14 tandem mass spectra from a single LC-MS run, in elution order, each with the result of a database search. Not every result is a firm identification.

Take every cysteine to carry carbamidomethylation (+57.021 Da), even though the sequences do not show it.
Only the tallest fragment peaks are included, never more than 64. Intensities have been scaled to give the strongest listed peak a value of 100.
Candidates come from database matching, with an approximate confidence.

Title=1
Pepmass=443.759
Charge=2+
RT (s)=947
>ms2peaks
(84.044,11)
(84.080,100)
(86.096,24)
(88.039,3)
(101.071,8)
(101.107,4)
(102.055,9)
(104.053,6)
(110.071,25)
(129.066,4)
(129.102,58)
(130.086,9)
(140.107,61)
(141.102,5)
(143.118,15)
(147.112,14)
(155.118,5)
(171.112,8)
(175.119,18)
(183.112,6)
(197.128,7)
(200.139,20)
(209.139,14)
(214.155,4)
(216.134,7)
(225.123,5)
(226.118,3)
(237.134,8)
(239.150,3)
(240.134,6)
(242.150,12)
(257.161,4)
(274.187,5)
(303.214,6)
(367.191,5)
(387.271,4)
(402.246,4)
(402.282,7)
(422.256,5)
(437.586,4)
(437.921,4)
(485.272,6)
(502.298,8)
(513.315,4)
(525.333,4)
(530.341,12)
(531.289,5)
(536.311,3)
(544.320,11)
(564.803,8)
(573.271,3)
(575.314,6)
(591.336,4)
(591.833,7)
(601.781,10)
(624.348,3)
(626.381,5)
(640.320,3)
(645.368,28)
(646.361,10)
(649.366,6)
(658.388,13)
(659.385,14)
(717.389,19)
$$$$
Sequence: QLDQVRK - good
Formula: C37H67N13O12 | Share of listed intensity explained: 43% | Observed mass: 885.503 Da | Residues the ladder does not order: Q1-L2
Labelled peaks: 84.04 -> Q-NH3 immonium, 84.08 -> K-NH3 immonium, 86.10 -> L/I immonium, 88.04 -> D immonium, 101.07 -> a1, 101.11 -> K immonium, 129.10 -> y1-H2O, 130.09 -> y1-NH3, 147.11 -> y1, 214.16 -> a2, 225.12 -> b2-NH3, 242.15 -> b2, 257.16 -> y4-NH3++, 303.21 -> y2, 402.28 -> y3, 513.32 -> y4-NH3, 530.34 -> y4, 645.37 -> y5

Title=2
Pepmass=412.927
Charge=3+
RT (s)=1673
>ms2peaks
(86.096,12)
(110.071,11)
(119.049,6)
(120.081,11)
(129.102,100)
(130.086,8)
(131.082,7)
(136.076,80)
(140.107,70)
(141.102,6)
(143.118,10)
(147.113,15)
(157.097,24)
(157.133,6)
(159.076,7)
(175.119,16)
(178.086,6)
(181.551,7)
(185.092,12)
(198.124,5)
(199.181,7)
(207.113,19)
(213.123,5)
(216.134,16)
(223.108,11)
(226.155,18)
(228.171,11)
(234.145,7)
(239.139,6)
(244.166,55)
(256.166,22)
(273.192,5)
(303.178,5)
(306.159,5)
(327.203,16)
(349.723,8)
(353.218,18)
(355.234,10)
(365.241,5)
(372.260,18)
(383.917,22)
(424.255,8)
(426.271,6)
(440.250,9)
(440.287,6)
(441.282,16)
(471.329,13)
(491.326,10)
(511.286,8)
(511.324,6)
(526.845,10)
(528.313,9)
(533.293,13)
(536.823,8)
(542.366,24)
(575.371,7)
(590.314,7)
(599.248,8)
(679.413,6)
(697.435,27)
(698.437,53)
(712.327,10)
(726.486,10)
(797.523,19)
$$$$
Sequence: SPAK(prop)AK(prop)AVKPK - good
Formula: C57H101N15O15 | Share of listed intensity explained: 46% | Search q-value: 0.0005 | Observed mass: 1235.759 Da | Residues the ladder does not order: none
Labelled peaks: 129.10 -> y1-H2O, 130.09 -> y1-NH3, 147.11 -> y1, 157.10 -> a2, 185.09 -> b2, 226.16 -> y2-H2O, 244.17 -> y2, 327.20 -> internal AK(prop)A, 353.22 -> internal PAK(prop), 355.23 -> y3-NH3, 372.26 -> y3, 383.92 -> y10+++, 424.26 -> b8-H2O++, 426.27 -> internal AK(prop)AV, 440.25 -> b4, 440.29 -> internal K(prop)AK(prop), 471.33 -> y4, 491.33 -> y8++, 511.29 -> b5, 511.32 -> internal AK(prop)AK(prop), 526.85 -> y9++, 542.37 -> y5, 575.37 -> y10++, 679.41 -> internal PAK(prop)AK(prop)A, 726.49 -> y6, 797.52 -> y7

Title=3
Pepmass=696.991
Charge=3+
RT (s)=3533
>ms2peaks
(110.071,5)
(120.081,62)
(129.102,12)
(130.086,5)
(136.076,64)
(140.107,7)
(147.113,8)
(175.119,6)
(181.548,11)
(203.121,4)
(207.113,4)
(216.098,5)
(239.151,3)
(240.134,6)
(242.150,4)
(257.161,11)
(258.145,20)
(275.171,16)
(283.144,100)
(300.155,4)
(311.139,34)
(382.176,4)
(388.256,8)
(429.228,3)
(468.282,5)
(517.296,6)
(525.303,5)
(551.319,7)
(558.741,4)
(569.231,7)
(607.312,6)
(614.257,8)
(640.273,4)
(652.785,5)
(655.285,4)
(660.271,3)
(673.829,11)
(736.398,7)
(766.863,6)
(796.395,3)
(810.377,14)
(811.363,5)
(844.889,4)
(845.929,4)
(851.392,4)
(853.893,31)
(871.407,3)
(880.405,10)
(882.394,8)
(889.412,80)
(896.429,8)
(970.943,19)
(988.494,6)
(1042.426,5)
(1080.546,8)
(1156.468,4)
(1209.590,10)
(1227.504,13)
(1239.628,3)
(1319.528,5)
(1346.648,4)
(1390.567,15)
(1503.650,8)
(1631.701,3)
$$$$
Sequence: FYASSGEHEK(prop)CGQYIQK at M+1 - good
Formula: C92H134N24O30S | Share of listed intensity explained: 74% | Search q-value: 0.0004 | Observed mass: 2087.951 Da (M+1 peak) | Residues the ladder does not order: G6-E7, G12-Q13
Labelled peaks: 110.07 -> H immonium, 120.08 -> F immonium, 129.10 -> y1-H2O, 130.09 -> y1-NH3, 136.08 -> Y immonium, 147.11 -> y1, 242.15 -> internal IQ, 257.16 -> y2-H2O, 258.15 -> y2-NH3, 275.17 -> y2, 283.14 -> a2, 311.14 -> b2, 382.18 -> b3, 388.26 -> y3, 551.32 -> y4, 673.83 -> y10++, 736.40 -> y6, 766.86 -> y12++, 810.38 -> y13++, 844.89 -> y14-H2O++, 853.89 -> y14++, 880.41 -> y15-H2O++, 889.41 -> y15++, 896.43 -> y7, 970.94 -> y16++, 1080.55 -> y8, 1209.59 -> y9, 1346.65 -> y10

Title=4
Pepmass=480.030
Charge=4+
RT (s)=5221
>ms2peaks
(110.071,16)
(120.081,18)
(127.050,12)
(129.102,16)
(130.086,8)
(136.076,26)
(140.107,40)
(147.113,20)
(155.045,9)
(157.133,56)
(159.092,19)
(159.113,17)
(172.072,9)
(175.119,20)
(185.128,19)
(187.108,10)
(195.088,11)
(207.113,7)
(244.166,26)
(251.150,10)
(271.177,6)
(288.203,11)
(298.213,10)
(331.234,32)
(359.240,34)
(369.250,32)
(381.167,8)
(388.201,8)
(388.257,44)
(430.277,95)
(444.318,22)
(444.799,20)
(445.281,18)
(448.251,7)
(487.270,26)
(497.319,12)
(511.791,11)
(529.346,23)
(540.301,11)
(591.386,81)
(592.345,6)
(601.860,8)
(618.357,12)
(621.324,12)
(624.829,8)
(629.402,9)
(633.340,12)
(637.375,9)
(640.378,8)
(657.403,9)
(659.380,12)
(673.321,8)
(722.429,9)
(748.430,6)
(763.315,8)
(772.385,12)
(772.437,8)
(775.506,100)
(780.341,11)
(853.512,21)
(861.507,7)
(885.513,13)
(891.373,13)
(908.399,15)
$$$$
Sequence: KQMVIDVLHPGK(prop)ATVPK - speculative
Observed mass: 1916.091 Da
Labelled peaks: 110.07 -> H immonium, 120.08 -> b2-H2O++, 129.10 -> y1-H2O, 130.09 -> y1-NH3, 147.11 -> y1, 244.17 -> y2, 388.20 -> b3, 487.27 -> b4, 601.86 -> y11++, 659.38 -> y12++, 853.51 -> y8

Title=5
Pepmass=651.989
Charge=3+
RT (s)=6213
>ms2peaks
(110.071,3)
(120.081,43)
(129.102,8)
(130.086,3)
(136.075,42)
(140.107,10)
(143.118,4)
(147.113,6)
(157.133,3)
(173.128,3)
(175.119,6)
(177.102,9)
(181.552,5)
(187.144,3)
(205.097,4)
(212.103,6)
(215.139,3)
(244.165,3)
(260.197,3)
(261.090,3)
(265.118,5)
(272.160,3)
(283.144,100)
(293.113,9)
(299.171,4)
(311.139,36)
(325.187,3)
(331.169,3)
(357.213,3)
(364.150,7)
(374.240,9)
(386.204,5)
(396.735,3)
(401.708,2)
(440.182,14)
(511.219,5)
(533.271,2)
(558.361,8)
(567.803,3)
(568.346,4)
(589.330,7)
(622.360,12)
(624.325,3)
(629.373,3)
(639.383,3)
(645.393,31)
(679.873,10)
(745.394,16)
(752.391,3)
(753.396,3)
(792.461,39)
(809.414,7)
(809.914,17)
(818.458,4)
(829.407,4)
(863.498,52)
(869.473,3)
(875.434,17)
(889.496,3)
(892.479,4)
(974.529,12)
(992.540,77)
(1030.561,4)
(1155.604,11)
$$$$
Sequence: GFMEMN(deam)GRGELVESLKR - fair
Observed mass: 1952.945 Da
Labelled peaks: 120.08 -> F immonium, 175.12 -> y1, 177.10 -> a2, 205.10 -> b2, 622.36 -> y11++, 679.87 -> y12++, 745.39 -> y13++, 809.91 -> y14++, 875.43 -> y15++

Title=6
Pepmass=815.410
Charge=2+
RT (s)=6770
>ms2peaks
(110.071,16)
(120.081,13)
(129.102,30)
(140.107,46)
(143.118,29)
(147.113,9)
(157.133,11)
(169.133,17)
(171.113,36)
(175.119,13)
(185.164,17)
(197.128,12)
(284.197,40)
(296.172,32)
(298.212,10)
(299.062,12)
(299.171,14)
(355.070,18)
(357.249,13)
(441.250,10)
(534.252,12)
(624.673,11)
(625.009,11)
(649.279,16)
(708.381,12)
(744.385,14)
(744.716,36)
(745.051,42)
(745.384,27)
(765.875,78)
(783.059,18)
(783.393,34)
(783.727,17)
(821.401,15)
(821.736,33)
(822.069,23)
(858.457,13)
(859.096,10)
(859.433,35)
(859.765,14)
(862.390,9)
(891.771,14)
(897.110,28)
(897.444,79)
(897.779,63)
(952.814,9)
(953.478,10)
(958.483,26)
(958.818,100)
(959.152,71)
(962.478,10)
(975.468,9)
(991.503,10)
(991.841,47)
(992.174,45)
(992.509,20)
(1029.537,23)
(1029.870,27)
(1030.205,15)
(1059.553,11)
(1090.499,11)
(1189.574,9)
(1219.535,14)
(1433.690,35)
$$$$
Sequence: VPPFVDLNVN(deam)SNEGK - good
Formula: C72H112N18O25 | Share of listed intensity explained: 17% | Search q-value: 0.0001 | Observed mass: 1628.805 Da | Residues the ladder does not order: P3-F4, N8-V9, S11-G14
Labelled peaks: 120.08 -> F immonium, 129.10 -> y1-H2O, 147.11 -> y1, 169.13 -> a2, 197.13 -> b2, 441.25 -> b4, 534.25 -> y5, 649.28 -> y6, 765.88 -> y14++, 862.39 -> y8, 975.47 -> y9, 1090.50 -> y10, 1189.57 -> y11, 1433.69 -> y13

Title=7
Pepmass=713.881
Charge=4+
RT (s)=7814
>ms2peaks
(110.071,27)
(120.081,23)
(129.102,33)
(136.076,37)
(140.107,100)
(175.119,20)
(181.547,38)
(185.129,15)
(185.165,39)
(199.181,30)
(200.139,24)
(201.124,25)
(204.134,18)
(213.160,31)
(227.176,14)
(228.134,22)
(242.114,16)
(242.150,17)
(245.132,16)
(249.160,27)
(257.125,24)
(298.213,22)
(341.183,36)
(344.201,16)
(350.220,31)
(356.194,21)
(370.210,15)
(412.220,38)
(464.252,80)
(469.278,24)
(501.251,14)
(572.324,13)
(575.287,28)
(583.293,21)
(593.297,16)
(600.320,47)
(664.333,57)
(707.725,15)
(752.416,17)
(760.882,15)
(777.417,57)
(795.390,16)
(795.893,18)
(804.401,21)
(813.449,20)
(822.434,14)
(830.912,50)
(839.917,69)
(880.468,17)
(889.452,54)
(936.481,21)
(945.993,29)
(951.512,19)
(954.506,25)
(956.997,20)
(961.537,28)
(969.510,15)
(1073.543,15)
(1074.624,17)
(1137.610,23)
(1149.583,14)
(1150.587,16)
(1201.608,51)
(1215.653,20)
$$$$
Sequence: VIHLSNLPHSGYSDSAVLK(prop)LAEPYGK at M+1 - tentative
Observed mass: 2851.495 Da (M+1 peak)
Labelled peaks: 110.07 -> H immonium, 129.10 -> y1-H2O, 136.08 -> Y immonium, 185.13 -> internal LA, 185.17 -> a2, 200.14 -> internal NL-CO, 201.12 -> internal LS, 204.13 -> y2, 213.16 -> b2, 228.13 -> internal NL, 298.21 -> internal LK(prop), 350.22 -> b3, 412.22 -> internal SNLP, 464.25 -> y4, 575.29 -> y5-H2O, 593.30 -> y5, 664.33 -> y6, 760.88 -> b14++, 777.42 -> y7, 795.39 -> b15-H2O++, 795.89 -> b15-H2O++ 13C, 804.40 -> b15++, 830.91 -> b16-H2O++, 839.92 -> b16++, 889.45 -> b17++, 945.99 -> b18++, 961.54 -> y8, 1074.62 -> y9

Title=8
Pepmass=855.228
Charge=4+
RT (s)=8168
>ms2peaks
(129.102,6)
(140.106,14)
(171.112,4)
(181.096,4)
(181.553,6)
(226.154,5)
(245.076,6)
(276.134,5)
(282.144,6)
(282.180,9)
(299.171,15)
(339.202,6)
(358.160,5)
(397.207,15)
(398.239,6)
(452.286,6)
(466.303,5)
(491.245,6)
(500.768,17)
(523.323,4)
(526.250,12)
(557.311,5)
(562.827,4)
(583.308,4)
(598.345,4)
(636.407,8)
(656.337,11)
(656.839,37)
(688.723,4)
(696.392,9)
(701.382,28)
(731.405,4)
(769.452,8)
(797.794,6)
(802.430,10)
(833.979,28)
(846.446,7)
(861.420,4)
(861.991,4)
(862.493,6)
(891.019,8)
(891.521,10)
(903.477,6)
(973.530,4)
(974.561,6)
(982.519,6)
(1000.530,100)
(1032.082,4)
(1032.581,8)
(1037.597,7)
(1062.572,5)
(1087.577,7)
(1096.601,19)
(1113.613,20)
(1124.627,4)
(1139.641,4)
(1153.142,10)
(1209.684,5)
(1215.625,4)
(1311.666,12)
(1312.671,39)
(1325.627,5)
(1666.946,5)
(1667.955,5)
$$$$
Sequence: IGPK(prop)K(prop)PLPDHVSIVEPKDEILPTTPISEQK - speculative / IGPK(prop)KPLPDHVSIVEPK(prop)DEILPTTPISEQK - speculative
Positional isomers that this scan does not fully resolve.
Observed mass: 3416.883 Da
Labelled peaks (top candidate): 129.10 -> y1-H2O, 171.11 -> b2, 226.15 -> internal PK, 245.08 -> internal DE, 282.18 -> internal PK(prop), 339.20 -> internal GPK(prop), 358.16 -> internal DEI, 397.21 -> internal PTTP, 452.29 -> b4, 466.30 -> internal PK(prop)K(prop), 491.25 -> y4, 500.77 -> y9++, 523.32 -> internal GPK(prop)K(prop), 557.31 -> y10++, 583.31 -> internal PKDEI, 598.35 -> b10++, 636.41 -> b5, 696.39 -> internal PKDEIL, 701.38 -> y6, 731.41 -> b19+++, 802.43 -> y7, 861.99 -> b15++, 862.49 -> b15++ 13C, 903.48 -> y8, 974.56 -> b17++, 982.52 -> y9-H2O, 1000.53 -> y9, 1032.08 -> b18++, 1032.58 -> b18++ 13C, 1062.57 -> y19++, 1096.60 -> b19++, 1113.61 -> y10, 1153.14 -> b20++, 1209.68 -> b21++

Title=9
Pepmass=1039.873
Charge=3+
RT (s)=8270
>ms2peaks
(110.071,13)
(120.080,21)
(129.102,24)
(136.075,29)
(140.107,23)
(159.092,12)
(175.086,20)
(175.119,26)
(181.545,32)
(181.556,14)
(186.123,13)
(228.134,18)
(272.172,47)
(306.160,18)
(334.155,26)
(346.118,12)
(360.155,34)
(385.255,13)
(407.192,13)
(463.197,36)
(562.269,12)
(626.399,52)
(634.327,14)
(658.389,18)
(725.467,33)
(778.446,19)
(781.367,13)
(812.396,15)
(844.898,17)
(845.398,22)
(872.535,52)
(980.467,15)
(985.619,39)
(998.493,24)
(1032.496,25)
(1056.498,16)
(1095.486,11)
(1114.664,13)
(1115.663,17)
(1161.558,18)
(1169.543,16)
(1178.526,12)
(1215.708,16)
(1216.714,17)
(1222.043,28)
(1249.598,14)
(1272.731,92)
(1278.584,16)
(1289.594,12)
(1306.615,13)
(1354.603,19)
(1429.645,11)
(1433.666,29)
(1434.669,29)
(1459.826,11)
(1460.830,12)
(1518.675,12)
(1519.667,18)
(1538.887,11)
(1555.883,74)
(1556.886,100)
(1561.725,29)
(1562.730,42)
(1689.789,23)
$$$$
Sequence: KYGGPPPDSVYSGQQPSVGTEIFVGK(prop)IPR at M+1 - good
Formula: C142H218N36O43 | Share of listed intensity explained: 57% | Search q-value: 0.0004 | Observed mass: 3116.597 Da (M+1 peak) | Residues the ladder does not order: K1-D8, S9-V10, S12-Q14, P16-V18, G25-K26
Labelled peaks: 120.08 -> F immonium, 136.08 -> Y immonium, 175.12 -> y1, 272.17 -> y2, 385.26 -> y3, 407.19 -> internal PPPD, 626.40 -> y5, 725.47 -> y6, 778.45 -> y14++, 781.37 -> b15++, 812.40 -> b8, 872.54 -> y7, 985.62 -> y8, 998.49 -> b10, 1114.66 -> y9, 1115.66 -> y9 13C, 1161.56 -> b11, 1215.71 -> y10, 1216.71 -> y10 13C, 1272.73 -> y11, 1433.67 -> b14, 1434.67 -> b14 13C, 1555.88 -> y14, 1556.89 -> y14 13C, 1561.73 -> b15, 1562.73 -> b15 13C

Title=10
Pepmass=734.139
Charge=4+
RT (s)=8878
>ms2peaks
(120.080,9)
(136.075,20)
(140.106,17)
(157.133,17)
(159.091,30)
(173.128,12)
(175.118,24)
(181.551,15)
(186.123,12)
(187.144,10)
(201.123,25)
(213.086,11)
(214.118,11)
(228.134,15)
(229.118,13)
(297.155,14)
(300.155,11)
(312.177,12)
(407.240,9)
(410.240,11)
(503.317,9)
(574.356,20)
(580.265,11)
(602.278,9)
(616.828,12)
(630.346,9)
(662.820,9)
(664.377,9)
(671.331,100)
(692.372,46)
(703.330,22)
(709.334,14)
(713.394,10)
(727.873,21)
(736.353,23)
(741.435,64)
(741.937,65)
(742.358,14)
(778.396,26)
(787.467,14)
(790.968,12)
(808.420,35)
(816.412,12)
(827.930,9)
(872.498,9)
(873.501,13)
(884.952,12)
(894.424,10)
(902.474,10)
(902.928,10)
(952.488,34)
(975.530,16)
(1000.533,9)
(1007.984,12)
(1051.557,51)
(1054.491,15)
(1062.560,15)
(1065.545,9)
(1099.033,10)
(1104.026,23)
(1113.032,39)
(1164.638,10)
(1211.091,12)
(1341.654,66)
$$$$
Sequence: GIDIHGVPYVINVTLPDEK(prop)QNYVHR at M+1 - good
Formula: C133H206N36O39 | Share of listed intensity explained: 39% | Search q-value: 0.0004 | Observed mass: 2932.527 Da (M+1 peak) | Residues the ladder does not order: G1-G6, P8-Y9, P16-E18, Q20-V23
Labelled peaks: 136.08 -> Y immonium, 175.12 -> y1, 297.16 -> b6++, 312.18 -> y2, 407.24 -> internal IHGV, 662.82 -> y10-NH3++, 664.38 -> a7, 671.33 -> y10++, 692.37 -> b7, 727.87 -> y11++, 778.40 -> y12++, 816.41 -> y6, 827.93 -> y13++, 884.95 -> y14++, 952.49 -> b9, 1000.53 -> y7, 1051.56 -> b10, 1164.64 -> b11, 1341.65 -> y10

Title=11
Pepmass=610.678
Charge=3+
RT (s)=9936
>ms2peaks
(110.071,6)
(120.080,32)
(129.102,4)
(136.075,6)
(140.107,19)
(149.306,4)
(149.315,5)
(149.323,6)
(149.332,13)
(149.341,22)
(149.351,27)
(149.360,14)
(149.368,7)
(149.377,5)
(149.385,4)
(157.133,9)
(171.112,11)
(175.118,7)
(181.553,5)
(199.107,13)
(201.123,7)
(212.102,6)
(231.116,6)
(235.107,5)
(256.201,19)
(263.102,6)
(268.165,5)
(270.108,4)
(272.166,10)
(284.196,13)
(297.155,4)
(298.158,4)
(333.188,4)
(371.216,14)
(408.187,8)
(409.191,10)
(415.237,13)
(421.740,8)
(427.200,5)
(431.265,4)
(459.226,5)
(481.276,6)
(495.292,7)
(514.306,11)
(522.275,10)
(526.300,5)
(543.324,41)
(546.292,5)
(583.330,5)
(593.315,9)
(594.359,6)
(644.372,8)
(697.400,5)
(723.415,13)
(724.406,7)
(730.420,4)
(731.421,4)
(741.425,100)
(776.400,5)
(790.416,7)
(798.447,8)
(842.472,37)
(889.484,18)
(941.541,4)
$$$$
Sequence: K(prop)VMVLDFVTPTPLGTR - good
Formula: C84H140N20O23S | Share of listed intensity explained: 63% | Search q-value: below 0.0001 | Observed mass: 1829.012 Da | Residues the ladder does not order: K1-V2, L5-F7, P12-L13, G14-T15
Labelled peaks: 120.08 -> F immonium, 157.13 -> a1, 171.11 -> internal LG, 175.12 -> y1, 199.11 -> internal TP, 201.12 -> internal VT, 231.12 -> internal VM, 235.11 -> internal DF-CO, 256.20 -> a2, 263.10 -> internal DF, 268.17 -> internal PLG, 272.17 -> y5++, 284.20 -> b2, 333.19 -> y3, 371.22 -> y7++, 415.24 -> b3, 421.74 -> y8++, 459.23 -> internal MVLD, 514.31 -> b4, 526.30 -> y5-NH3, 543.32 -> y5, 593.32 -> y11-H2O++, 644.37 -> y6, 723.42 -> y7-H2O, 724.41 -> b6-H2O, 741.43 -> y7, 842.47 -> y8, 889.48 -> b7, 941.54 -> y9

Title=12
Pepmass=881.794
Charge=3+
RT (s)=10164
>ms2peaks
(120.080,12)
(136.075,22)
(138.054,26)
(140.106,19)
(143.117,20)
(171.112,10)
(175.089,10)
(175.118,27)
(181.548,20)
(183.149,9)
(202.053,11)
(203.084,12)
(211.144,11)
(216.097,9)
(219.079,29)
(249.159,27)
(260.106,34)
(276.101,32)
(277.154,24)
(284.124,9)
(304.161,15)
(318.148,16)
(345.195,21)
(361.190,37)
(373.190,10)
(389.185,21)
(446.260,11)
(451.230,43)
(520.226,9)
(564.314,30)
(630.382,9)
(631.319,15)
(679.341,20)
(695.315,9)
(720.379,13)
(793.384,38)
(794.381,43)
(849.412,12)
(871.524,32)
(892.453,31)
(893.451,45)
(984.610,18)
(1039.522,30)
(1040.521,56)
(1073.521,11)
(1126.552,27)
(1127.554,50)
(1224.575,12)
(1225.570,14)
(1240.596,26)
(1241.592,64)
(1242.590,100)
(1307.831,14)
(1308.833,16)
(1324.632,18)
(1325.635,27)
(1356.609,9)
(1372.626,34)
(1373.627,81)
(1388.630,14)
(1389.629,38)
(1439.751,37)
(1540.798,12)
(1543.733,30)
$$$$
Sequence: LYIGNLNESVTPADLEK(prop)VFAEHK - speculative / LYIGNLNESVTPADLEKVFAEHK(prop) - speculative
Positional isomers that this scan does not fully resolve.
Observed mass: 2642.360 Da
Labelled peaks (top candidate): 120.08 -> F immonium, 136.08 -> Y immonium, 249.16 -> a2, 277.15 -> b2, 631.32 -> y5, 720.38 -> y12++, 1439.75 -> y12, 1540.80 -> y13

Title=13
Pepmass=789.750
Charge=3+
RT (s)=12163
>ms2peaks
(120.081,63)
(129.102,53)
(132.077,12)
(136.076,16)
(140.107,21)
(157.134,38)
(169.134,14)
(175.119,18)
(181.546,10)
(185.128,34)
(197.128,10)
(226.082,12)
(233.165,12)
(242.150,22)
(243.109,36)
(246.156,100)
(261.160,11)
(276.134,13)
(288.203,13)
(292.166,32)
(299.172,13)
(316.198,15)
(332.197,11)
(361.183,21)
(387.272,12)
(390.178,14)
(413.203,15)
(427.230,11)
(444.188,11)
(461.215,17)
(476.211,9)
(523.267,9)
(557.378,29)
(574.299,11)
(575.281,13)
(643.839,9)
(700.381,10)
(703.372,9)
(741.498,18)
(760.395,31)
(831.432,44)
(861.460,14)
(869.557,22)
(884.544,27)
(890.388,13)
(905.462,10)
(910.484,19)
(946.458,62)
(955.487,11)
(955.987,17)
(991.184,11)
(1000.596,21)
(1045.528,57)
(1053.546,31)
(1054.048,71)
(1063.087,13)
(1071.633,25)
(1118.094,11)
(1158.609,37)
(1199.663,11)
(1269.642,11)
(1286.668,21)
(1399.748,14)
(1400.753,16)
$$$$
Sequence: DPYSGSTISLFQAMQK(prop)GLVLR - tentative
Observed mass: 2366.228 Da
Labelled peaks: 120.08 -> F immonium, 136.08 -> Y immonium, 175.12 -> y1, 288.20 -> y2, 387.27 -> y3, 557.38 -> y5, 741.50 -> y6, 869.56 -> y7, 890.39 -> b9-H2O, 1000.60 -> y8, 1071.63 -> y9, 1118.09 -> y20-NH3++

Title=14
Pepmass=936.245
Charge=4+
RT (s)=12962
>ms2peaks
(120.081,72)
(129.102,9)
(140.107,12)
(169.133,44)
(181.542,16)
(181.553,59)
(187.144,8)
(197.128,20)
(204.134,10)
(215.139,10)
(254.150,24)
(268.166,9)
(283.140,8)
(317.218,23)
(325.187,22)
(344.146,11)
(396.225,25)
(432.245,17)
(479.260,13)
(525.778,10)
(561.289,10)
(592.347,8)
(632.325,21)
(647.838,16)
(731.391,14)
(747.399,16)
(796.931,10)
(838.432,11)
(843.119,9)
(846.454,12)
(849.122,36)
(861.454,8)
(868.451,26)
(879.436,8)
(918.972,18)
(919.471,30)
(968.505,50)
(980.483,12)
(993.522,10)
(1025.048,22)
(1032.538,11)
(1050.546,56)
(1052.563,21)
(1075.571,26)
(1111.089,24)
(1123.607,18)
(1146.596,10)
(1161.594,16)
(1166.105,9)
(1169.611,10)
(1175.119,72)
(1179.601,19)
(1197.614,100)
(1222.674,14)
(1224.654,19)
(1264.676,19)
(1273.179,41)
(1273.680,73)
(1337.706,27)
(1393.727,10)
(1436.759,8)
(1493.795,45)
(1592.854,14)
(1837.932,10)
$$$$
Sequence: KLDSLTTSFGFPVGAATLVDEVGVDVAK(prop)HVAEDLGK - good
Formula: C168H269N41O55 | Share of listed intensity explained: 83% | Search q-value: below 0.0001 | Observed mass: 3740.951 Da | Residues the ladder does not order: K1-S8, A16-T17, E21-V22, G35-K36
Labelled peaks: 120.08 -> F immonium, 129.10 -> y1-H2O, 169.13 -> internal PV-CO, 187.14 -> internal LT-CO, 197.13 -> internal PV, 204.13 -> y2, 215.14 -> internal LT, 254.15 -> internal PVG, 317.22 -> y3, 325.19 -> internal PVGA, 344.15 -> internal VDE, 396.23 -> internal PVGAA, 432.25 -> y4, 525.78 -> b10++, 561.29 -> y5, 632.33 -> y6, 647.84 -> b12++, 731.39 -> y7, 747.40 -> y14++, 838.43 -> b17-H2O++, 846.45 -> b8, 849.12 -> y25+++, 861.45 -> y16++, 868.45 -> y8, 918.97 -> y17++, 919.47 -> y17++ 13C, 968.51 -> y18++, 993.52 -> b9, 1025.05 -> y19++, 1032.54 -> b10-H2O, 1050.55 -> b10, 1052.56 -> y9, 1111.09 -> y21++, 1123.61 -> y10, 1146.60 -> y22++, 1166.11 -> y23-H2O++, 1175.12 -> y23++, 1179.60 -> b11-H2O, 1197.61 -> b11, 1222.67 -> y11, 1224.65 -> y24++, 1264.68 -> y25-NH3++, 1273.18 -> y25++, 1273.68 -> y25++ 13C, 1337.71 -> y12, 1393.73 -> b13, 1436.76 -> y13, 1493.80 -> y14

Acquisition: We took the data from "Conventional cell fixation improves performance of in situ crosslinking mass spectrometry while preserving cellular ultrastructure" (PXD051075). Organisms in this study: Escherichia coli and Homo sapiens. The study tests whether pre-fixing cells with 4% formaldehyde, optionally followed by Triton X-100 permeabilization, preserves cell structure and improves in situ protein labeling and crosslinking for crosslinking mass spectrometry. These runs are monovalent NHS-ester labeling experiments in A549 lung carcinoma cells, comparing live cells with formaldehyde-fixed and fixed plus permeabilized cells, to measure the percent of the proteome labeled. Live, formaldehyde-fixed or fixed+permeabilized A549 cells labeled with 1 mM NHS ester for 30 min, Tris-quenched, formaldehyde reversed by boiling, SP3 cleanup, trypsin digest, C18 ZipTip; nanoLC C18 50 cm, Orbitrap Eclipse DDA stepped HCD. Conditions of this sample: strain: A549; material: cells; treatment: 4% formaldehyde fixation; dose: 1 mM labeling reagent; time: 30 min labeling; medium: Ham's F-12K with 10% FBS. For digestion, trypsin was used. For these measurements the instrument was Orbitrap Eclipse and fragmentation was done by HCD.